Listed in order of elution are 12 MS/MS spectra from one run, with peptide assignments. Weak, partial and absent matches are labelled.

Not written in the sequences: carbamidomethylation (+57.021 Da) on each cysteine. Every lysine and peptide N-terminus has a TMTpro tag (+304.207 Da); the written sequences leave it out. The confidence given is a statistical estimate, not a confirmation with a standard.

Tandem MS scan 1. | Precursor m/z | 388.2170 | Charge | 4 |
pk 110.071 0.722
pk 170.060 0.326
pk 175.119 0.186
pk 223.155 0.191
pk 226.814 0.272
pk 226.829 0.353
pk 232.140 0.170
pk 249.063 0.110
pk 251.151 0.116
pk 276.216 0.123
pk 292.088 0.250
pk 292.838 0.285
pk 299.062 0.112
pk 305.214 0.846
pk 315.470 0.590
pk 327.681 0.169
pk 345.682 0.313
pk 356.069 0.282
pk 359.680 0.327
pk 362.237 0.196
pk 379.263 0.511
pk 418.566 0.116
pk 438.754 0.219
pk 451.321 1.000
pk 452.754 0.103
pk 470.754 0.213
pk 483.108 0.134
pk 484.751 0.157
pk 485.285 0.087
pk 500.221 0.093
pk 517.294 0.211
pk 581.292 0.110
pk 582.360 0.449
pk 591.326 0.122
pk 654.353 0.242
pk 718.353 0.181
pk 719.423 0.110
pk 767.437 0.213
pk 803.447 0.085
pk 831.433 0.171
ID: M(ox)EHLHMK (0.99)
Modifications: oxidation on M1; Explained intensity: 47%; Bonds covered: 5 of 6; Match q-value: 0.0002
Interpreted peaks: 451.321: y1, 582.360: y2, 719.423: y3, 485.285: y5(2+), 581.292: b2, 718.353: b3, 359.680: b3(2+), 831.433: b4, 484.751: b5(2+), 517.294: b2-64, 654.353: b3-64, 767.437: b4-64, 803.447: a4, 110.071: immonium H, 305.214: cleaved tag

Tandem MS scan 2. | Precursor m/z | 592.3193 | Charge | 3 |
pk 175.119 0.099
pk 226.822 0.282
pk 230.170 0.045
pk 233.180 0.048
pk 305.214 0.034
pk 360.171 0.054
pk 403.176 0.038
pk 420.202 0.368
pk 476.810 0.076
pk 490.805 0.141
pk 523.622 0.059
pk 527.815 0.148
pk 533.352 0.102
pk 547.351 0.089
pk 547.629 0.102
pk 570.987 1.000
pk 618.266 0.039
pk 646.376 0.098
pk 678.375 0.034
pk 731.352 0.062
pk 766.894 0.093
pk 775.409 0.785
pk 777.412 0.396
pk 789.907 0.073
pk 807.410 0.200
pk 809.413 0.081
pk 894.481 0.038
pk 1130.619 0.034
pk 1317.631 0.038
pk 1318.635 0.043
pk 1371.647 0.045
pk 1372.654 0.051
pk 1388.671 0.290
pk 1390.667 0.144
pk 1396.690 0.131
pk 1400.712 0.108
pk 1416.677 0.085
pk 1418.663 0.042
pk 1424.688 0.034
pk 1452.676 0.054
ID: NKELM(ox)DNMR (0.90)
Modifications: oxidation on M5; Explained intensity: 34%; Bonds covered: 4 of 8; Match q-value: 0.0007
Interpreted peaks: 175.119: y1, 420.202: y3, 490.805: b3(2+), 547.351: b4(2+), 678.375: b6(2+), 403.176: y3-17, 618.266: y5-64, 731.352: y6-64, 570.987: prec-64(3+), 305.214: cleaved tag

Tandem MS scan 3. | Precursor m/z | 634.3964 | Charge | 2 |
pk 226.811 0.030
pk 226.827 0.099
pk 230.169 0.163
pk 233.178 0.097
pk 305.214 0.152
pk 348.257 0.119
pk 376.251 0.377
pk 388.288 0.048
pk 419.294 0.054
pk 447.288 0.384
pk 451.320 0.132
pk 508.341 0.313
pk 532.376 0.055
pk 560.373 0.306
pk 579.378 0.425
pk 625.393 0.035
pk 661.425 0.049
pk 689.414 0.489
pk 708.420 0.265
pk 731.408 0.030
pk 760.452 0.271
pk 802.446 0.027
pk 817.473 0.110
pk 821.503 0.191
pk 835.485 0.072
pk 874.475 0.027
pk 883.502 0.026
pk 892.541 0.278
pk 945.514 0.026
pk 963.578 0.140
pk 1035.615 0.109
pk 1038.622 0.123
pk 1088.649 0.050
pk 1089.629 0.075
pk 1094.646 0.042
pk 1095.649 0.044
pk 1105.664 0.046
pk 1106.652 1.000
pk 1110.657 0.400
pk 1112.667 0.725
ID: AALEAGK (0.99)
Modifications: only the fixed ones; Explained intensity: 53%; Bonds covered: 6 of 6; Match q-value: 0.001
Interpreted peaks: 451.320: y1, 508.341: y2, 579.378: y3, 708.420: y4, 821.503: y5, 892.541: y6, 376.251: b1, 447.288: b2, 560.373: b3, 689.414: b4, 760.452: b5, 817.473: b6, 348.257: a1, 419.294: a2, 532.376: a3, 625.393: prec-18(2+), 305.214: cleaved tag

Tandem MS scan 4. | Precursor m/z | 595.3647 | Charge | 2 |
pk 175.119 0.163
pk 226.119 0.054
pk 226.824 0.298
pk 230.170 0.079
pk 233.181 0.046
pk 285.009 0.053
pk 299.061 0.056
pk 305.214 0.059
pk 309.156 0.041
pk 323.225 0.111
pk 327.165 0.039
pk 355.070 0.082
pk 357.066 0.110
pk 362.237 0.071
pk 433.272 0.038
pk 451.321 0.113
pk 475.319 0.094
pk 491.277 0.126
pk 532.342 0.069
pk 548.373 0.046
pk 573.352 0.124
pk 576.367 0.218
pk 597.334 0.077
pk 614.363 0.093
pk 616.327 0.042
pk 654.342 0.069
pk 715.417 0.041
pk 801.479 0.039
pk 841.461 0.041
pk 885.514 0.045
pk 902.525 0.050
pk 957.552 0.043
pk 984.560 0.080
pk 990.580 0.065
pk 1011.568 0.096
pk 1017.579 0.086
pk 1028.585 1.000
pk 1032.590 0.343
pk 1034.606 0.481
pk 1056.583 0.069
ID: GITPQTIR (0.65) or GLTPQTLR (0.35)
These differ only by I and L, which have the same mass.
Interpreted peaks, taking the likeliest candidate: 175.119: y1, 614.363: y5, 715.417: y6, 362.237: b1, 475.319: b2, 576.367: b3, 801.479: b5, 902.525: b6, 597.334: y5-17, 548.373: a3, 305.214: cleaved tag

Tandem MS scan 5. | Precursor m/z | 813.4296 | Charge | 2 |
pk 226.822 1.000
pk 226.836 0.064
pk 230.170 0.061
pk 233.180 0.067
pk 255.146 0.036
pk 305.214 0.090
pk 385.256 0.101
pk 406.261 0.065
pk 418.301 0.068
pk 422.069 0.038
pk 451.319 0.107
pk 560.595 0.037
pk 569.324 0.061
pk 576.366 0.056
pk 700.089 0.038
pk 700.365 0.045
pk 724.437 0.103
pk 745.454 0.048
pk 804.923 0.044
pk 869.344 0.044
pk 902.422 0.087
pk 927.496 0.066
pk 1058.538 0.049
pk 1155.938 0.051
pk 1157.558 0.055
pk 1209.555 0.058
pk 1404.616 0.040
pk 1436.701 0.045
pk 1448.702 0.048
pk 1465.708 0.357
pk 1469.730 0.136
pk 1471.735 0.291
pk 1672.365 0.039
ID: TYMSDCLK (0.90)
Modifications: only the fixed ones; Explained intensity: 17%; Bonds covered: 5 of 7; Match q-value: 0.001
Interpreted peaks: 451.319: y1, 724.437: y3, 406.261: b1, 569.324: b2, 700.365: b3, 902.422: b5, 804.923: prec-17(2+), 305.214: cleaved tag

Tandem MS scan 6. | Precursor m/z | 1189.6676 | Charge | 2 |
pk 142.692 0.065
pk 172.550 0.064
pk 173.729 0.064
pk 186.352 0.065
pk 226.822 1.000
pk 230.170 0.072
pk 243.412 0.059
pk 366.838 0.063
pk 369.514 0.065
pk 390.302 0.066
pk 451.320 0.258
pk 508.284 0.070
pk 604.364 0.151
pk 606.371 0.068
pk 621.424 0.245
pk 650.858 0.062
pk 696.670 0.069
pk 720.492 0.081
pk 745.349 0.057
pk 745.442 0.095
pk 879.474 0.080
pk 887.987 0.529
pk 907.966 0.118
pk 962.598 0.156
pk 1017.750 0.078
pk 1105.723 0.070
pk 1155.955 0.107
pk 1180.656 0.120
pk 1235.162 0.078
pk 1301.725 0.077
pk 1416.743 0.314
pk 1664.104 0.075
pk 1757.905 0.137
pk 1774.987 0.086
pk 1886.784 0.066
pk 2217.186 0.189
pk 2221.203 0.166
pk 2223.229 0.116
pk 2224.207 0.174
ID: LADLRGQNEDQNVGIK (0.90)
Modifications: only the fixed ones; Explained intensity: 44%; Bonds covered: 7 of 15; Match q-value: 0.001
Interpreted peaks: 451.320: y1, 621.424: y3, 720.492: y4, 962.598: y6, 1774.987: y13, 887.987: y13(2+), 604.364: b3, 1301.725: b9, 1416.743: b10, 1757.905: b13, 879.474: b13(2+), 907.966: b14(2+), 390.302: a1, 1180.656: prec-18(2+)

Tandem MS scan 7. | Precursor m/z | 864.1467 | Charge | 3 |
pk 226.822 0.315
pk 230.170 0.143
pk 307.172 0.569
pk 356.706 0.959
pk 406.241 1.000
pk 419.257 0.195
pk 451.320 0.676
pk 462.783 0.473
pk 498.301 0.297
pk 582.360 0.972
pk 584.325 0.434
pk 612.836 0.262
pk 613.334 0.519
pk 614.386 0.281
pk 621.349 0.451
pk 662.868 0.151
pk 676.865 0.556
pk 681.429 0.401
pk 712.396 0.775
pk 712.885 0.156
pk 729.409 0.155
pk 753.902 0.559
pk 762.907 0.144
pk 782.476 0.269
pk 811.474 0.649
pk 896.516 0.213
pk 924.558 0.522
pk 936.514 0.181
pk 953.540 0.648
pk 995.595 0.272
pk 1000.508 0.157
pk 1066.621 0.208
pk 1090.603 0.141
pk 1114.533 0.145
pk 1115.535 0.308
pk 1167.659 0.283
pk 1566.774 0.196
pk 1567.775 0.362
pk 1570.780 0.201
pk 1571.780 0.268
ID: NGHVVIAGDGQATLGNTVMK (0.99)
Modifications: only the fixed ones; Explained intensity: 71%; Bonds covered: 16 of 19; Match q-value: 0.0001
Interpreted peaks: 451.320: y1, 582.360: y2, 681.429: y3, 782.476: y4, 896.516: y5, 953.540: y6, 1066.621: y7, 419.257: b1, 613.334: b3, 307.172: b3(2+), 356.706: b4(2+), 811.474: b5, 406.241: b5(2+), 924.558: b6, 462.783: b6(2+), 995.595: b7, 498.301: b7(2+), 584.325: b9(2+), 612.836: b10(2+), 676.865: b11(2+), 762.907: b13(2+), 936.514: y6-17, 753.902: b13-18(2+)

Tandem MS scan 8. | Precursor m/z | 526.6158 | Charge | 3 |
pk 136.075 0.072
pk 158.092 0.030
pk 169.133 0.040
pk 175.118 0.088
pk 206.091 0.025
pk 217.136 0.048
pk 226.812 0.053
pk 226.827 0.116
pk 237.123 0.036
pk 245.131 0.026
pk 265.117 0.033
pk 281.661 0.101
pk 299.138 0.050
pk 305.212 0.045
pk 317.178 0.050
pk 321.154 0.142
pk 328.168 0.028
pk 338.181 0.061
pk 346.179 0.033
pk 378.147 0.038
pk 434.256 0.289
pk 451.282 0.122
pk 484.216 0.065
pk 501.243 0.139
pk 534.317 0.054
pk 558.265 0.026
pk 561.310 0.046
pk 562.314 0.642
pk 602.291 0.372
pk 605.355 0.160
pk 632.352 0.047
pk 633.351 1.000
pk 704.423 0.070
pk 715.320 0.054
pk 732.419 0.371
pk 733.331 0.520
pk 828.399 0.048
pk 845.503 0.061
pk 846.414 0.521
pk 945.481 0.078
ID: EQAVLMTYYR (0.99)
Modifications: only the fixed ones; Explained intensity: 88%; Bonds covered: 9 of 9; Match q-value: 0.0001
Interpreted peaks: 175.118: y1, 338.181: y2, 501.243: y3, 602.291: y4, 733.331: y5, 846.414: y6, 945.481: y7, 434.256: b1, 562.314: b2, 633.351: b3, 732.419: b4, 845.503: b5, 158.092: y1-17, 321.154: y2-17, 484.216: y3-17, 715.320: y5-18, 828.399: y6-18, 534.317: a2, 605.355: a3, 704.423: a4, 217.136: internal LM-28, 237.123: internal TY-28, 245.131: internal LM, 265.117: internal TY, 328.168: internal LMT-18, 346.179: internal LMT, 136.075: immonium Y, 305.212: cleaved tag

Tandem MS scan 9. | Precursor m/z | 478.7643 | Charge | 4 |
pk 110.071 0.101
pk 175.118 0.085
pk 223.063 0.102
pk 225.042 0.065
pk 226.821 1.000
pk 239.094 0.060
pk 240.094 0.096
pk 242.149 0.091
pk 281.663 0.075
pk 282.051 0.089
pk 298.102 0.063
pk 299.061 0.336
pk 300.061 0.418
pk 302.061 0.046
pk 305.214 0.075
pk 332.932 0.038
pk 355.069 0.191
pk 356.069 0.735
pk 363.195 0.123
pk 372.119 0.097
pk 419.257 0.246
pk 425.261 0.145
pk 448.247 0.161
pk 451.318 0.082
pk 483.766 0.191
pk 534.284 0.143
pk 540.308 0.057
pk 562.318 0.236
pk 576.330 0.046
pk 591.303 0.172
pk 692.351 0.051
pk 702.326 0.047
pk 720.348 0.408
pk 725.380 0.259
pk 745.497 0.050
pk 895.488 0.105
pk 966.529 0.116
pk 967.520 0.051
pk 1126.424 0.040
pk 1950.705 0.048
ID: NDGEILAGIYHHLR (0.99)
Modifications: only the fixed ones; Explained intensity: 43%; Bonds covered: 11 of 13; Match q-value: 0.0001
Interpreted peaks: 175.118: y1, 425.261: y3, 562.318: y4, 281.663: y4(2+), 725.380: y5, 363.195: y5(2+), 895.488: y7, 448.247: y7(2+), 966.529: y8, 483.766: y8(2+), 540.308: y9(2+), 419.257: b1, 534.284: b2, 591.303: b3, 720.348: b4, 692.351: a4, 242.149: internal LAG, 110.071: immonium H, 305.214: cleaved tag

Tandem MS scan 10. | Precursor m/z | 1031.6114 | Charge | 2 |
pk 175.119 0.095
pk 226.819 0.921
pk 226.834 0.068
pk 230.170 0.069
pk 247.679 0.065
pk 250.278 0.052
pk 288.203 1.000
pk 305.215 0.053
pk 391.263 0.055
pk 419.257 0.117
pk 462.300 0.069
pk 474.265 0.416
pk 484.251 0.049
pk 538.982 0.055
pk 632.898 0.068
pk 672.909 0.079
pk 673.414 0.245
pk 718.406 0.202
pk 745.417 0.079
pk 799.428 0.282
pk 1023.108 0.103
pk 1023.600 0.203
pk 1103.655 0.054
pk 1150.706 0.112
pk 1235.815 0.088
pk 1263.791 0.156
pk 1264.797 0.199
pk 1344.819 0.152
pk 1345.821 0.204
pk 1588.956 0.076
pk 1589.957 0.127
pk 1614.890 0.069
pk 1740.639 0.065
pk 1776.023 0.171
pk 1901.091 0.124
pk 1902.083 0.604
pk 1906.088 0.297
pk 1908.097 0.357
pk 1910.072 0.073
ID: NALDKIPLDADLR (0.99)
Modifications: only the fixed ones; Explained intensity: 47%; Bonds covered: 7 of 12; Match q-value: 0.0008
Interpreted peaks: 175.119: y1, 288.203: y2, 474.265: y4, 799.428: y7, 1344.819: y9, 672.909: y9(2+), 419.257: b1, 718.406: b4, 1150.706: b5, 1263.791: b6, 1588.956: b9, 391.263: a1, 462.300: a2, 305.215: cleaved tag, 1264.797: b6 M+1, 1345.821: y9 M+1, 1589.957: b9 M+1

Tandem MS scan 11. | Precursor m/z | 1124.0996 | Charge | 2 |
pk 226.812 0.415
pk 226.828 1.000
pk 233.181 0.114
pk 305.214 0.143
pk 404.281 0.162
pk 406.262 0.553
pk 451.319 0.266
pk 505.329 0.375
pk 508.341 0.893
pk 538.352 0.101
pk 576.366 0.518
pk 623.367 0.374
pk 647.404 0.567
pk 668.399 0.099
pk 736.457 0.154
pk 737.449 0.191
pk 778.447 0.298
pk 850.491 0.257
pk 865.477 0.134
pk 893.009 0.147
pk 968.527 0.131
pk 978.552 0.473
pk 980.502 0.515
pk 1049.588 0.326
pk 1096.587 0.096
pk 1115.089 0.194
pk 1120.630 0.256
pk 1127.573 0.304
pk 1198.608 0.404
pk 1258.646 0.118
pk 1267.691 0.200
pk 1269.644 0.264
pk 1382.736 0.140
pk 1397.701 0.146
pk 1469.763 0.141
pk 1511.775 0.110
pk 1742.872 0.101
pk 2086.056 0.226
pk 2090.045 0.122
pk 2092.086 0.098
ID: TVAAMSDFAAGANIDGK (0.99)
Modifications: only the fixed ones; Explained intensity: 71%; Bonds covered: 15 of 16; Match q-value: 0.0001
Interpreted peaks: 451.319: y1, 508.341: y2, 623.367: y3, 736.457: y4, 850.491: y5, 978.552: y7, 1049.588: y8, 1120.630: y9, 1267.691: y10, 1469.763: y12, 1742.872: y15, 406.262: b1, 505.329: b2, 576.366: b3, 647.404: b4, 778.447: b5, 865.477: b6, 980.502: b7, 1127.573: b8, 1198.608: b9, 1269.644: b10, 1397.701: b12, 1115.089: prec-18(2+), 305.214: cleaved tag

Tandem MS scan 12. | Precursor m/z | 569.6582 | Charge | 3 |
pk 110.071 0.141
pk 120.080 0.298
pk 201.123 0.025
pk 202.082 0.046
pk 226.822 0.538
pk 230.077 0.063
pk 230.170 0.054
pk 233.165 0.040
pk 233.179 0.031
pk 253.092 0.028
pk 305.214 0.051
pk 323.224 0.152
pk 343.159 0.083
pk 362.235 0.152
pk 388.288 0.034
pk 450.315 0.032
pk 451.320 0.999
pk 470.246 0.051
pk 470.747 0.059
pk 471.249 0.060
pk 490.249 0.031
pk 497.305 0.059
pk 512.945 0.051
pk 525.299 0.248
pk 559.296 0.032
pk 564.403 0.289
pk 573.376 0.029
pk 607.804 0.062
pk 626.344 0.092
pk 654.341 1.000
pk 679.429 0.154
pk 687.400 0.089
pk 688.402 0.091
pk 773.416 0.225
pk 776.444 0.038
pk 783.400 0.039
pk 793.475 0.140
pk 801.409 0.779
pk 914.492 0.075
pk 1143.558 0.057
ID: GYEFINDIK (0.99)
Modifications: only the fixed ones; Explained intensity: 75%; Bonds covered: 8 of 8; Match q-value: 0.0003
Interpreted peaks: 451.320: y1, 564.403: y2, 679.429: y3, 793.475: y4, 362.235: b1, 525.299: b2, 654.341: b3, 801.409: b4, 914.492: b5, 1143.558: b7, 776.444: y4-17, 783.400: b4-18, 497.305: a2, 626.344: a3, 773.416: a4, 202.082: internal ND-28, 230.077: internal ND, 343.159: internal IND, 120.080: immonium F, 305.214: cleaved tag

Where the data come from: The proteins were cleaved with trypsin. Mass spectrometer used: Orbitrap Fusion Lumos.